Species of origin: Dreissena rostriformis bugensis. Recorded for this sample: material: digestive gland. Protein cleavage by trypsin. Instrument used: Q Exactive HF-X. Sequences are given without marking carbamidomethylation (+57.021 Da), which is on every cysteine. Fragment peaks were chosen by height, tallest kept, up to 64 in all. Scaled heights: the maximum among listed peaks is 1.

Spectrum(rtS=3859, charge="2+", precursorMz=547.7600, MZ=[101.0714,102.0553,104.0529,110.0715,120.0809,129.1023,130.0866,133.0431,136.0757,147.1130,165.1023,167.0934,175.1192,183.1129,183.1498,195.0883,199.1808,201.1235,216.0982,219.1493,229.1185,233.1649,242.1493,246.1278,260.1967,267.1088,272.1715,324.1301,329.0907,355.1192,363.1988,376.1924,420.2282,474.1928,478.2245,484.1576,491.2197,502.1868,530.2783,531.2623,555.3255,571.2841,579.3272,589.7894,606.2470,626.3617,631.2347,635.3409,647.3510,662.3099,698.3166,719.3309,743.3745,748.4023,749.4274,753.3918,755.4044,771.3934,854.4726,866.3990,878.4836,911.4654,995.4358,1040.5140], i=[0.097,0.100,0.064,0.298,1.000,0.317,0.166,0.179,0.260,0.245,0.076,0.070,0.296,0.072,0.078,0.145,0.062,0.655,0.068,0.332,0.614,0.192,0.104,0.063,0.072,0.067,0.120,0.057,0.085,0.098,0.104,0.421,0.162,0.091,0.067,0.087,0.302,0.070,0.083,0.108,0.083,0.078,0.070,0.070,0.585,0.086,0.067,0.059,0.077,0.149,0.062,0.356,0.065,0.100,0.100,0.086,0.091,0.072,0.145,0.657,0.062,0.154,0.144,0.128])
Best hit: VEFIDDSNR
Estimated confidence: very high, 99%
Modified residues: none
Chemical formula: C46H71N13O18
Calculated mass: 1093.5040 Da
Precursor mass error: +1.3 ppm
Bond coverage: 6 of 8
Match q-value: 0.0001
From protein: Small ribosomal subunit protein eS28 (DPMN_082089, A0A9D3Y9P8)
Residues: 30-38
Observed mass: 1093.505 Da
Stretches of unproven order: F3-I4, S7-N8
Annotated peaks: 102.0553 = immonium E, 120.0809 = immonium F, 175.1192 = y1, 201.1235 = a2, 229.1185 = b2, 474.1928 = y4-NH3, 491.2197 = y4, 606.2470 = y5, 719.3309 = b6, 866.3990 = y7, 995.4358 = y8